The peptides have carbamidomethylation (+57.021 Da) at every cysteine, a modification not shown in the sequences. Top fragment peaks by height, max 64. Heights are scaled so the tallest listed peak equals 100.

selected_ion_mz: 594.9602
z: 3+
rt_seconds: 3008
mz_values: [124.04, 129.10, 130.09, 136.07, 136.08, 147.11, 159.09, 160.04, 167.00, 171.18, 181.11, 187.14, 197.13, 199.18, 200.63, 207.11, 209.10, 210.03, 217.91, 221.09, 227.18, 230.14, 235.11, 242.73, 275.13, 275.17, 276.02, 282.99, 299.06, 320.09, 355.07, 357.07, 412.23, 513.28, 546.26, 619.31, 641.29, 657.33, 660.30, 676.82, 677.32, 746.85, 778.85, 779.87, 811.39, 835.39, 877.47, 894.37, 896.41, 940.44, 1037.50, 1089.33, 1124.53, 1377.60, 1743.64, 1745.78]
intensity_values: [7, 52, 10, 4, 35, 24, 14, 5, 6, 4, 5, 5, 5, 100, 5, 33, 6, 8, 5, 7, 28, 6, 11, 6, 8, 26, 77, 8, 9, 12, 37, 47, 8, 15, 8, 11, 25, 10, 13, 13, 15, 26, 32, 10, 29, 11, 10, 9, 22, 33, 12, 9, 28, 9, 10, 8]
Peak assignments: 147.11 y1 +K | 275.17 y3 +GA | 412.23 y4 +H | 513.28 y5 +T | 877.47 y9 | 1037.50 y10 +C | 1124.53 y11 +S | 619.31 y12++ +L | 676.82 y13++ +D | 778.85 y15++ +GM(+15.99) | 835.39 y16++ +L | 227.18 b2 +IL | 546.26 b5 +GM(+15.99)D | 129.10 y1-H2O | 130.09 y1-NH3 | 746.85 y15-CH4SO++ | 677.32 b13-H2O++ | 199.18 a2 | 320.09 internal GM(+15.99)D
Peptide: ILGM(+15.99)DLSCGGHLTHGAK
Reliability: very high, 99%
Elemental formula: C74H123N23O24S2 | Calculated monoisotopic mass: 1781.8553 Da | Intensity explained: 44% | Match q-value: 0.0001 | Taxon: Helicobacter pylori | Neutral mass: 1781.859 Da | Residues whose order the peaks leave open: G3-M4, G9-L12, G15-A16

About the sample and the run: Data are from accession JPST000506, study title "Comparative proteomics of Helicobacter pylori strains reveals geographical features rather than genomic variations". Conditions of this sample: organism: Helicobacter pylori. Proteins were cut into peptides with trypsin.